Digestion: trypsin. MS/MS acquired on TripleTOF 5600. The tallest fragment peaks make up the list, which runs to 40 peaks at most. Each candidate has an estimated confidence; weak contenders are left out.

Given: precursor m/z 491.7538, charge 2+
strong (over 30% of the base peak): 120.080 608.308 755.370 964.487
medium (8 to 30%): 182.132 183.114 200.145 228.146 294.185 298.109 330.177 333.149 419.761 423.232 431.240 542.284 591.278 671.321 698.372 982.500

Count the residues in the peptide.
Length: 8 residues.

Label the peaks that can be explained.
120.080: immonium F, 294.185: y2+, 423.232: y3+, 591.278: y5-NH3+, 608.308: y5+, 671.321: b6-H2O+, 755.370: y6+, 982.500: prec+

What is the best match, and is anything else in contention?
QVFGQEFK (99%)

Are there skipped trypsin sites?
Missed sites: 0.

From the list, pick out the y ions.
y2, y3, y5 and y6.